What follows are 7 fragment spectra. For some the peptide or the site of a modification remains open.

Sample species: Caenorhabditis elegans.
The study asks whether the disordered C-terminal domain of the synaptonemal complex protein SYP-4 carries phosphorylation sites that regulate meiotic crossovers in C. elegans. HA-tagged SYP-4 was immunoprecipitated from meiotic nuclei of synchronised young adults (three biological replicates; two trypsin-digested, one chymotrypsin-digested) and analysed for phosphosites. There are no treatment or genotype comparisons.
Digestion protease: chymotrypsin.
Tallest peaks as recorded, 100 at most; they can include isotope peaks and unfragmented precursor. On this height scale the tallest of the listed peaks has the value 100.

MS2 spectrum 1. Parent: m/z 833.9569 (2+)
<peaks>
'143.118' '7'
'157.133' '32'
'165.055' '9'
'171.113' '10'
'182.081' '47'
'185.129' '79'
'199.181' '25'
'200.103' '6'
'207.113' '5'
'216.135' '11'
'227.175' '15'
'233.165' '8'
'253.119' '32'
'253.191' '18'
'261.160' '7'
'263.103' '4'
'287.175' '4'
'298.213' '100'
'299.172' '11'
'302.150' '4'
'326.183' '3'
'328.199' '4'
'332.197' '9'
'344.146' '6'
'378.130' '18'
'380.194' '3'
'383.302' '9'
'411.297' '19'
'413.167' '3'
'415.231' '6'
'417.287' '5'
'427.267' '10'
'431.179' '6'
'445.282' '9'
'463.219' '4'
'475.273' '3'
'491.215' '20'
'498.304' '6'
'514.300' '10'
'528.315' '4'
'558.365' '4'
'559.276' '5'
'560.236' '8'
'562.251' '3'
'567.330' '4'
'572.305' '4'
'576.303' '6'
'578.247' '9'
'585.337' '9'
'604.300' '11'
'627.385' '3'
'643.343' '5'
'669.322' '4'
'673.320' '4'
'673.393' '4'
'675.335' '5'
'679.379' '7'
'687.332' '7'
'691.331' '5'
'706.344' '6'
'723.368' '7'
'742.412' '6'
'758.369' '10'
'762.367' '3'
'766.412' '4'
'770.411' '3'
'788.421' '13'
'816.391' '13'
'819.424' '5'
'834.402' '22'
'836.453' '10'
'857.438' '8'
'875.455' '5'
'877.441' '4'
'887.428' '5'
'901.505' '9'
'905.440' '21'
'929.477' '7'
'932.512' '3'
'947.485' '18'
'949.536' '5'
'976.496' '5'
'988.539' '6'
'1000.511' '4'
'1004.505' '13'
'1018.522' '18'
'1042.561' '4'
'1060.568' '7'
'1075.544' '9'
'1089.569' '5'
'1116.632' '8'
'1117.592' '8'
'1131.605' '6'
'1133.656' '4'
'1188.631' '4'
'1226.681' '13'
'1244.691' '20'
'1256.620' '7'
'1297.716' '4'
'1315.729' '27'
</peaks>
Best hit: no peptide assigned

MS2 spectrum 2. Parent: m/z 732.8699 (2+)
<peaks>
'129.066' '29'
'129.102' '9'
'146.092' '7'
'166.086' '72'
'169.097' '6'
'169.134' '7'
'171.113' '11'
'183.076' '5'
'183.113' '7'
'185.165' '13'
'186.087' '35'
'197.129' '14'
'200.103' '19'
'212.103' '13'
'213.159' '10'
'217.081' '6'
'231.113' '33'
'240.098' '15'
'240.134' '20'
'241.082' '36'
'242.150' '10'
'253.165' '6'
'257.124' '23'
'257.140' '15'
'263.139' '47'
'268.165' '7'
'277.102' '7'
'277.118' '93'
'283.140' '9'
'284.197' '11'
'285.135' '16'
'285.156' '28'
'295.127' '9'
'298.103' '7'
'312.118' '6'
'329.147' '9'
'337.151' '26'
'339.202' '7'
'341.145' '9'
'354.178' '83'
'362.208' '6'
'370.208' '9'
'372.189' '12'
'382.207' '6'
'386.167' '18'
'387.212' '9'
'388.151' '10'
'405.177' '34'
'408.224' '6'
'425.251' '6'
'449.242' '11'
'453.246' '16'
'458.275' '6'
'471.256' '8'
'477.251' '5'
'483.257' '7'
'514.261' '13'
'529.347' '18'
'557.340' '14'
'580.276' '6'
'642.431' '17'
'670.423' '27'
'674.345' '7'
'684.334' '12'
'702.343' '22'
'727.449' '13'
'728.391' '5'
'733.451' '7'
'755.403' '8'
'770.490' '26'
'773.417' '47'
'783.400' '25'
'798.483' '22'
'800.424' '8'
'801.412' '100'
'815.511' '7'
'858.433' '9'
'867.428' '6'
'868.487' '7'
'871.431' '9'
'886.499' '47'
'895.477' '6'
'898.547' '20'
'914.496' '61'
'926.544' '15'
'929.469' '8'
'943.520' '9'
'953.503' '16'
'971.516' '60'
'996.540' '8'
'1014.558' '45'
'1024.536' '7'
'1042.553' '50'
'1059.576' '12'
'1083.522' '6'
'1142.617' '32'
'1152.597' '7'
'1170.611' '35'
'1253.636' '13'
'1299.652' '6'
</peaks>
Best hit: EDLRTSVIGAQEF (prob. 99%)
Assigned peaks: [(166.086, "y1"), (295.127, "y2"), (514.261, "b4"), (702.343, "b6"), (801.412, "b7"), (914.496, "b8"), (971.516, "b9"), (1042.553, "b10"), (1170.611, "b11"), (1299.652, "b12"), (277.118, "y2-H2O"), (405.177, "y3-H2O"), (684.334, "b6-H2O"), (783.400, "b7-H2O"), (449.242, "b8-NH3 2+"), (953.503, "b9-H2O"), (477.251, "b9-H2O 2+"), (1024.536, "b10-H2O"), (1152.597, "b11-H2O"), (217.081, "a2"), (674.345, "a6"), (773.417, "a7"), (886.499, "a8"), (943.520, "a9"), (1014.558, "a10"), (1142.617, "a11"), (242.150, "int(IGA)"), (257.124, "int(GAQ)"), (329.147, "int(AQE)"), (370.208, "int(IGAQ)"), (386.167, "int(GAQE)"), (458.275, "int(LRTS)")]

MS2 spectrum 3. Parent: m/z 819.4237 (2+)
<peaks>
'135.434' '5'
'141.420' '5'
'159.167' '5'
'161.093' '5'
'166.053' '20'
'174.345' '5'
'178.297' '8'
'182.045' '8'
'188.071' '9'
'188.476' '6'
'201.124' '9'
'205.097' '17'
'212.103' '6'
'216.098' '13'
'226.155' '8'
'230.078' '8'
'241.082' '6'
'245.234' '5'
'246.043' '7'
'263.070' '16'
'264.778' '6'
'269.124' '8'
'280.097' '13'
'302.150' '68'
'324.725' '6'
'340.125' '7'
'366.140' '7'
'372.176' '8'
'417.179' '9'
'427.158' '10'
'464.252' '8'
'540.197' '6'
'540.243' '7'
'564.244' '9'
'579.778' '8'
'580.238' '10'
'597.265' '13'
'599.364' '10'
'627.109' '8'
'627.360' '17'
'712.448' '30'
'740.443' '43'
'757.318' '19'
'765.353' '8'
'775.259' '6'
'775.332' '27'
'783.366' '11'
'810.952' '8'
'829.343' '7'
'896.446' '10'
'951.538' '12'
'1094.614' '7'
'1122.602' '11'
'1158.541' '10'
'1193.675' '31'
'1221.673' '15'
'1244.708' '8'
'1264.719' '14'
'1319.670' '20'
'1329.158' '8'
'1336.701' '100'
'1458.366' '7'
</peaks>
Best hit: RGTNVVLPNGNVDPW (prob. 99%)
Assigned peaks: [(205.097, "y1"), (302.150, "y2"), (417.179, "y3"), (627.360, "b6"), (740.443, "b7"), (951.538, "b9"), (1122.602, "b11"), (1221.673, "b12"), (1336.701, "b13"), (1319.670, "b13-NH3"), (599.364, "a6"), (712.448, "a7"), (1094.614, "a11"), (1193.675, "a12"), (269.124, "int(PNG)"), (597.265, "int(PNGNVD)")]

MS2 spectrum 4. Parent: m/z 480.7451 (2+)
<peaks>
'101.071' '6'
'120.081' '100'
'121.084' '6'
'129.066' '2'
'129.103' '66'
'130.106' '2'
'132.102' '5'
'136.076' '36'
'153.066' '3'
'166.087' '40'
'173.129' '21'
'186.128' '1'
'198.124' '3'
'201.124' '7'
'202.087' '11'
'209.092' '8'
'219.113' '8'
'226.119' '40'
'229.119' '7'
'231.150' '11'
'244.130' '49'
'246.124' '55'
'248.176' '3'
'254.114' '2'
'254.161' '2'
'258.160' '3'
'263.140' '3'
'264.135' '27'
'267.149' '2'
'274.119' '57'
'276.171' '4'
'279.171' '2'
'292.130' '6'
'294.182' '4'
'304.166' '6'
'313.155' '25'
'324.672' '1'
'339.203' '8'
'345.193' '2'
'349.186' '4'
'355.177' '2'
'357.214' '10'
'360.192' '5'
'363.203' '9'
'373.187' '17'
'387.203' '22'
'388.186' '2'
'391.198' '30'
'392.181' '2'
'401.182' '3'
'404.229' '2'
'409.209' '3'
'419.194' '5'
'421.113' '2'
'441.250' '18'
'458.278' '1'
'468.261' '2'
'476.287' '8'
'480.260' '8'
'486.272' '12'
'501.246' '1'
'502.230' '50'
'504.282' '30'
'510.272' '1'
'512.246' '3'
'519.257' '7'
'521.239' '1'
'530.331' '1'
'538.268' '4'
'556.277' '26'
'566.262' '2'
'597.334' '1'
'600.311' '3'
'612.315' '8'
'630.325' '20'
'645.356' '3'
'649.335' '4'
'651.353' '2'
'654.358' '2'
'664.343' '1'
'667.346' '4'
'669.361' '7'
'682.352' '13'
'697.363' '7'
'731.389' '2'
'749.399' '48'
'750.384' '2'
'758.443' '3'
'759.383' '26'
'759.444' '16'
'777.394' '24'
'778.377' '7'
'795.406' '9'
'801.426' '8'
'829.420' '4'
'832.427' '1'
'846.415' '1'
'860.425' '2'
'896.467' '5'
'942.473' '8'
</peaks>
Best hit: QYIDKFF (prob. 98%)
Assigned peaks: [(166.087, "y1"), (313.155, "y2"), (441.250, "y3"), (556.277, "y4"), (669.361, "y5"), (832.427, "y6"), (292.130, "b2"), (324.672, "b5 2+"), (795.406, "b6"), (538.268, "y4-H2O"), (651.353, "y5-H2O"), (274.119, "b2-H2O"), (387.203, "b3-H2O"), (388.186, "b3-NH3"), (502.230, "b4-H2O"), (630.325, "b5-H2O"), (777.394, "b6-H2O"), (778.377, "b6-NH3"), (101.071, "a1"), (264.135, "a2"), (201.124, "int(ID-CO)"), (229.119, "int(ID)"), (244.130, "int(DK)"), (248.176, "int(KF-CO)"), (276.171, "int(KF)"), (357.214, "int(IDK)"), (391.198, "int(DKF)"), (392.181, "int(YID)"), (504.282, "int(IDKF)"), (120.081, "immonium F"), (136.076, "immonium Y"), (121.084, "immonium F iso1")]

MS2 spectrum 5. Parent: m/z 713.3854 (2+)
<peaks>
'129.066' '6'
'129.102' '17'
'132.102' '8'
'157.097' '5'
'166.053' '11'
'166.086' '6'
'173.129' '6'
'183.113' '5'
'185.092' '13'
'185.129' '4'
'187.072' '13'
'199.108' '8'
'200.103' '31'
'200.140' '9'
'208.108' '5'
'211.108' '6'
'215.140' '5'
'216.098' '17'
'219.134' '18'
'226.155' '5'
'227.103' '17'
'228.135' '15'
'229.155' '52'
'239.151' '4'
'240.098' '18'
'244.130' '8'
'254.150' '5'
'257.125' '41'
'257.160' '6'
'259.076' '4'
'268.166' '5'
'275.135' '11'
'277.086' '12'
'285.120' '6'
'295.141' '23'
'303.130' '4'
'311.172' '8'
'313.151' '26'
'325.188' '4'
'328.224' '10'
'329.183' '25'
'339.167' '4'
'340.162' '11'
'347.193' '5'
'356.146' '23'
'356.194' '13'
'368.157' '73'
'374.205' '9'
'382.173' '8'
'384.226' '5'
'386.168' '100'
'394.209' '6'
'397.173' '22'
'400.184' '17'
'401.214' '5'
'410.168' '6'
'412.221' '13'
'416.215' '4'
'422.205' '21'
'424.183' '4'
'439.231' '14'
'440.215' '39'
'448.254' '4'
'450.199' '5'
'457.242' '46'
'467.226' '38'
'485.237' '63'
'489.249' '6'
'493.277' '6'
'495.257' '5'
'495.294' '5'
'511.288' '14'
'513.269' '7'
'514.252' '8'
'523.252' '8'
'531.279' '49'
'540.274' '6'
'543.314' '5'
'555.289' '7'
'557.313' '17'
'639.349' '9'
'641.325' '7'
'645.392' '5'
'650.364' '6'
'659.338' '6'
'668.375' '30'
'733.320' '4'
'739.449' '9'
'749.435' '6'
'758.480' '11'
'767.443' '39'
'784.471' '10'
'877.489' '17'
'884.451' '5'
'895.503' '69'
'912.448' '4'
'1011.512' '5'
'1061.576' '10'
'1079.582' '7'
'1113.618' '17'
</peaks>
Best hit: KQSGPGLVQPSQSL (prob. 99%)
Assigned peaks: [(132.102, "y1"), (219.134, "y2"), (347.193, "y3"), (531.279, "y5"), (659.338, "y6"), (257.160, "b2"), (401.214, "b4"), (555.289, "b6"), (668.375, "b7"), (767.443, "b8"), (384.226, "b8 2+"), (895.503, "b9"), (448.254, "b9 2+"), (1079.582, "b11"), (329.183, "y3-H2O"), (416.215, "y4-H2O"), (513.269, "y5-H2O"), (514.252, "y5-NH3"), (641.325, "y6-H2O"), (239.151, "b2-H2O"), (650.364, "b7-H2O"), (749.435, "b8-H2O"), (877.489, "b9-H2O"), (1061.576, "b11-H2O"), (739.449, "a8"), (268.166, "int(PGL)"), (285.120, "int(SQS-H2O)"), (295.141, "int(QPS-H2O)"), (303.130, "int(SQS)"), (313.151, "int(QPS)"), (325.188, "int(VQP)"), (400.184, "int(PSQS)"), (412.221, "int(VQPS)"), (495.294, "int(PGLVQ)")]

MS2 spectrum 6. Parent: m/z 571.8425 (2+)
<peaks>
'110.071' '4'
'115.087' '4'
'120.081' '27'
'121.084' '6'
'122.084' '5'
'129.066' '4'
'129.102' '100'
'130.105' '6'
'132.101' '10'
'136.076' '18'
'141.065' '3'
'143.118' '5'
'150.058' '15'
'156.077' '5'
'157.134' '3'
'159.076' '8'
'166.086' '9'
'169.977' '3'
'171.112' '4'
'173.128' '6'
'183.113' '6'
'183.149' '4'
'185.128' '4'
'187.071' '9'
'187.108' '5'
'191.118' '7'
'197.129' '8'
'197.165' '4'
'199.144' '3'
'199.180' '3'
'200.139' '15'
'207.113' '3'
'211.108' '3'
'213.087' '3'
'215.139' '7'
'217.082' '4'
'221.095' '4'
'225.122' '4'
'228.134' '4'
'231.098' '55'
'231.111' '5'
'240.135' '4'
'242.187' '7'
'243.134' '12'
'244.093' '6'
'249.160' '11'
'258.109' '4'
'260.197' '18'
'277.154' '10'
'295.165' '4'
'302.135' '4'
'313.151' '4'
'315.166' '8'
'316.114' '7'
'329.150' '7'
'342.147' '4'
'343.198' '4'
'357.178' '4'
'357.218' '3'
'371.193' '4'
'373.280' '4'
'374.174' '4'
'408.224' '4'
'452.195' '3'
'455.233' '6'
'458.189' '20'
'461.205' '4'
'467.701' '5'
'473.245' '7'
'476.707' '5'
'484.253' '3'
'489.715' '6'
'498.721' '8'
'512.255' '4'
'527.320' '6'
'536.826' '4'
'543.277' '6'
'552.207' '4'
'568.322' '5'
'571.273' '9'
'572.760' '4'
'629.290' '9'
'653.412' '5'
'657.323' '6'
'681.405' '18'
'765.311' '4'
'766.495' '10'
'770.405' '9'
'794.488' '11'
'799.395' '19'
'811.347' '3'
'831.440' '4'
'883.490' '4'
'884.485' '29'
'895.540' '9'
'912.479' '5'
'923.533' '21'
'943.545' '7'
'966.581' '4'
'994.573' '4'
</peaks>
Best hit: AKDVQDIIKL (prob. 90%)
Assigned peaks: [(132.101, "y1"), (260.197, "y2"), (373.280, "y3"), (943.545, "y8"), (200.139, "b2"), (315.166, "b3"), (657.323, "b6"), (770.405, "b7"), (883.490, "b8"), (242.187, "y2-H2O"), (527.320, "y9-H2O 2+"), (183.113, "b2-NH3")]

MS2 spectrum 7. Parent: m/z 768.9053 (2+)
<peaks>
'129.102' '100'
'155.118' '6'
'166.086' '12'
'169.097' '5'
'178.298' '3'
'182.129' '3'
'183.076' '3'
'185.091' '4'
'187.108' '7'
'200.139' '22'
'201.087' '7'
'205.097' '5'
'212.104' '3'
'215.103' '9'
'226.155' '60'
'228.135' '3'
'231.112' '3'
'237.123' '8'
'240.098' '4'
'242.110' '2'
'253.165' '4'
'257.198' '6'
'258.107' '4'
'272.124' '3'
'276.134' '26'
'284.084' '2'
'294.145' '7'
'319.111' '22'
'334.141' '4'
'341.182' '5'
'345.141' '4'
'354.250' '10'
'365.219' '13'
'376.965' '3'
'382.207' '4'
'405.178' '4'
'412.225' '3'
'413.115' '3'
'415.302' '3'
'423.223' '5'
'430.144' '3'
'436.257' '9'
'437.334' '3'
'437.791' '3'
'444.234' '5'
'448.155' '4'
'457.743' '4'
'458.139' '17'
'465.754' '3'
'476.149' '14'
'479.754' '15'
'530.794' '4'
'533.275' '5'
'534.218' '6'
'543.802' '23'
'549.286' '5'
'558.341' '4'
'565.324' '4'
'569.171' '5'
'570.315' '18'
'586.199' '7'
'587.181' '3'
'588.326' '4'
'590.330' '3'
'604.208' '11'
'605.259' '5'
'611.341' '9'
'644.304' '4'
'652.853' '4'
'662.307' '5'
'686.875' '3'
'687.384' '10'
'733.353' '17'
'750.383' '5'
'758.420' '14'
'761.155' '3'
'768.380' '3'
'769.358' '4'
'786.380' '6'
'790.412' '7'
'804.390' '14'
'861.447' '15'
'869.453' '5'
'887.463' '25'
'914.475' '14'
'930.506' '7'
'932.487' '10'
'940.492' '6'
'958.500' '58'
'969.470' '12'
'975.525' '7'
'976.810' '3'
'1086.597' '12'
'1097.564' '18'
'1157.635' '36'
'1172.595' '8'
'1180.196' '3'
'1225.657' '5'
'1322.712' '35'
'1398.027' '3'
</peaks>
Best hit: VDPKKGFEAEAKAF (prob. 98%)
Assigned peaks: [(166.086, "y1"), (237.123, "y2"), (365.219, "y3"), (436.257, "y4"), (969.470, "y9"), (1097.564, "y10"), (549.286, "y10 2+"), (1225.657, "y11"), (1322.712, "y12"), (215.103, "b2"), (1172.595, "b11"), (652.853, "y12-H2O 2+"), (294.145, "b3-H2O"), (423.223, "b4-NH3"), (187.108, "a2")]